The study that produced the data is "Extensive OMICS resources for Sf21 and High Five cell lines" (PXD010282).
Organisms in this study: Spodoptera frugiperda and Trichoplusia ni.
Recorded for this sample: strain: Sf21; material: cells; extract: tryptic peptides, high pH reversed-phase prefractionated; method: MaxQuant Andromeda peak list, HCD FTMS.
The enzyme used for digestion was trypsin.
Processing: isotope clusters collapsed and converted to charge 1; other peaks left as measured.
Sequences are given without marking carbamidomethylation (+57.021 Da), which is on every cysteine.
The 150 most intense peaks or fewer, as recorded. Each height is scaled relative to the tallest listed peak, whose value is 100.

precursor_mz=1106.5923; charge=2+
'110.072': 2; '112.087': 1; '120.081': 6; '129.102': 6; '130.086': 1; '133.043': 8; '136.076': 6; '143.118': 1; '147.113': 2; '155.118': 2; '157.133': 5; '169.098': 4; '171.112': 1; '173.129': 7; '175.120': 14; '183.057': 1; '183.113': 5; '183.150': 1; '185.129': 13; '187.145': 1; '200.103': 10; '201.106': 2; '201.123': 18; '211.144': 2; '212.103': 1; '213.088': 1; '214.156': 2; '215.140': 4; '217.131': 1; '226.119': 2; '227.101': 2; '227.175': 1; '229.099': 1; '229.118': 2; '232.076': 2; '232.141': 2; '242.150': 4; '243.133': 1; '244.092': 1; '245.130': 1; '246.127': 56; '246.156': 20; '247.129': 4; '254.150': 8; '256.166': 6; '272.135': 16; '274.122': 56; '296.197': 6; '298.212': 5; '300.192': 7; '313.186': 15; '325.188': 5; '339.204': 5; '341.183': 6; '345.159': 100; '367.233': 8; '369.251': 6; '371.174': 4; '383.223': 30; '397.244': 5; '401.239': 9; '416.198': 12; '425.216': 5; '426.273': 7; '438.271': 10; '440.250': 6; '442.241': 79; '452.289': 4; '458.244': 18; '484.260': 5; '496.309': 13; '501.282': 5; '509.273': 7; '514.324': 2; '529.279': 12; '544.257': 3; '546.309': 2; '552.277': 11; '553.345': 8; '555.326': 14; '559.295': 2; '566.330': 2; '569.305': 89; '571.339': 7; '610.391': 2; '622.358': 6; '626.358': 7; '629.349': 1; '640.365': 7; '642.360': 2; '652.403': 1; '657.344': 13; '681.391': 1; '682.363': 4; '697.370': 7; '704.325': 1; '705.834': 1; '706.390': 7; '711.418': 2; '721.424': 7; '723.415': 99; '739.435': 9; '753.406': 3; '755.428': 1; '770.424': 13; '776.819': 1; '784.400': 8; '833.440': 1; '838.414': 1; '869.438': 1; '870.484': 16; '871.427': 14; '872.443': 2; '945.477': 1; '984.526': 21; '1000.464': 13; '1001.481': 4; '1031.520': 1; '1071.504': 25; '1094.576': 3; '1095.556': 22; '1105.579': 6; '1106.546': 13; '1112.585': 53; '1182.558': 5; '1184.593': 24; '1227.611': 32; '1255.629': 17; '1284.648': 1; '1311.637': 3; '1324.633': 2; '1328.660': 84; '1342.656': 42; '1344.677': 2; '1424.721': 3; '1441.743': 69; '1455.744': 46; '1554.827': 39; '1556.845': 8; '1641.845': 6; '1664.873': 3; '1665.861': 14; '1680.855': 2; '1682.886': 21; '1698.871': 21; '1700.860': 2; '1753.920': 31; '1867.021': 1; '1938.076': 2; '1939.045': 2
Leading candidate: SLVTLGSVISALAESSQPPEAR [near certain, 99%]
Chemical formula: C95H162N26O34
Calculated monoisotopic mass: 2211.1747 Da
Mass error: -2.1 ppm
Share of listed intensity explained: 28%
Cleavages seen: 18 of 21
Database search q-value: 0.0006
Order not fixed by the main ion series: S1-L2, P18-E20
Peak annotations:
mz,ion
112.087,R-NH3 immonium
173.129,a2
175.120,y1
183.113,b2-H2O
201.123,b2
246.156,y2
256.166,int ALA
300.192,b3
401.239,b4
496.309,b5-H2O
514.324,b5
552.277,y5-NH3
569.305,y5
571.339,b6
640.365,b7-H2O
697.370,y6
739.435,b8-H2O
784.400,y7
871.427,y8
1000.464,y9
1071.504,y10
1184.593,y11
1255.629,y12
1342.656,y13
1455.744,y14
1554.827,y15
1641.845,y16
1680.855,y17-H2O
1698.871,y17